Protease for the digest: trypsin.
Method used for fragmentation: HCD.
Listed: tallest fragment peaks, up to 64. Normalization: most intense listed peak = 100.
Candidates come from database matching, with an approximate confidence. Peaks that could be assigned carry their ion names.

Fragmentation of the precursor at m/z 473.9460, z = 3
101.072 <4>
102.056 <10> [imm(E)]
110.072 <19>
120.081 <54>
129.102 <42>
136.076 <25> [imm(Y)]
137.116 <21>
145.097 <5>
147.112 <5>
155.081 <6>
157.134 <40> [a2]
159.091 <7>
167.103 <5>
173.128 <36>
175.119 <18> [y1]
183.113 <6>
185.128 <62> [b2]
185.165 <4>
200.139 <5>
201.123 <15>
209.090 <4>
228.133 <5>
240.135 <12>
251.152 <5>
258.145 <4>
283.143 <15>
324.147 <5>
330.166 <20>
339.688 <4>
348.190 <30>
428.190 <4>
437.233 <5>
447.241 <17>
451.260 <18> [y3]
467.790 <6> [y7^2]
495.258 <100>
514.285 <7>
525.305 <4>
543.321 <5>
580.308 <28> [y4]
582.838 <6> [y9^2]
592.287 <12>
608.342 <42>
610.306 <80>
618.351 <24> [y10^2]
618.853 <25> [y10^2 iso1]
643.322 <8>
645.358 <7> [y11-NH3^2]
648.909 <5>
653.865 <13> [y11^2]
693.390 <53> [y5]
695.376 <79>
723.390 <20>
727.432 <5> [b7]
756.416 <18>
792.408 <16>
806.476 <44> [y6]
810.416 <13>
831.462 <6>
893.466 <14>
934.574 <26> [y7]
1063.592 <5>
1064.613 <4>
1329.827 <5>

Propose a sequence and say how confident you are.
LAATEKLLEYLR
Estimated confidence: confident
Could also be: -

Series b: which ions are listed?
b2 and b7.

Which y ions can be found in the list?
y1, y3, y4, y5, y6, y7, y9, y10 and y11.